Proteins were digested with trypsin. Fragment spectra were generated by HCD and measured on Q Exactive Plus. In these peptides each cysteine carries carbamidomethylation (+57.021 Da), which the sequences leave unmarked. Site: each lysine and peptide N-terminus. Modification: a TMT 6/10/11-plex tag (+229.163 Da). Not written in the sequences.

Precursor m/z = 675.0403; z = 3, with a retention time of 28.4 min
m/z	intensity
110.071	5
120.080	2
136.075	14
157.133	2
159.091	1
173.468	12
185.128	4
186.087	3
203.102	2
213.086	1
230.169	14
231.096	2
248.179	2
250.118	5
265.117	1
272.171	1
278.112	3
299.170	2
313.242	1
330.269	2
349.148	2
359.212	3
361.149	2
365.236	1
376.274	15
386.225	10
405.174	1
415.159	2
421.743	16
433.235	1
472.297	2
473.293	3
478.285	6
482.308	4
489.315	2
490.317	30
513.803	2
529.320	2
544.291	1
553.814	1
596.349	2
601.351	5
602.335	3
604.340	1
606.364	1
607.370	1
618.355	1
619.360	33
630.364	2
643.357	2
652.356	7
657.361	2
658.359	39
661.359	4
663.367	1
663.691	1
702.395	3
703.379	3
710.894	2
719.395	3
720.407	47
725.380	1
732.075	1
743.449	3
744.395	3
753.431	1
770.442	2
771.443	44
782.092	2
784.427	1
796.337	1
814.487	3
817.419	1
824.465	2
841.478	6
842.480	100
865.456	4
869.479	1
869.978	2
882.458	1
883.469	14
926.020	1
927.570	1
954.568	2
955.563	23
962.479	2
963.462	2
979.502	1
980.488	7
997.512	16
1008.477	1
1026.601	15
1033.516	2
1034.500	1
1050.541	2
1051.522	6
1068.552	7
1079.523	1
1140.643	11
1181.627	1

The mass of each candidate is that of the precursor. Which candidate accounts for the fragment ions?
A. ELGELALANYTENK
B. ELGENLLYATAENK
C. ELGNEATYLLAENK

The answer is A. Looking at matched b and y ions, we get 17 for A, 7 for B and 7 for C.

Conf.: near certain
Peak identities: 376.274 y1; 490.317 y2; 619.360 y3; 720.407 y4; 883.469 y5; 997.512 y6; 1068.552 y7; 1181.627 y8; 359.212 b1; 472.297 b2; 529.320 b3; 658.359 b4; 771.443 b5; 842.480 b6; 955.563 b7; 1026.601 b8; 1140.643 b9; 473.293 y2-NH3; 601.351 y3-H2O; 602.335 y3-NH3; 702.395 y4-H2O; 703.379 y4-NH3; 865.456 y5-H2O; 433.235 y5-H2O++; 979.502 y6-H2O; 980.488 y6-NH3; 1050.541 y7-H2O; 1051.522 y7-NH3; 753.431 b5-H2O; 824.465 b6-H2O; 630.364 a4; 743.449 a5; 814.487 a6; 927.570 a7; 157.133 internal LA-CO; 185.128 internal LA; 186.087 internal AN; 203.102 internal TE-CO; 213.086 internal TE-H2O; 231.096 internal TE; 250.118 internal NY-CO; 265.117 internal YT; 278.112 internal NY; 299.170 internal LAN; 349.148 internal ANY; 136.075 immonium Y; 230.169 tag ion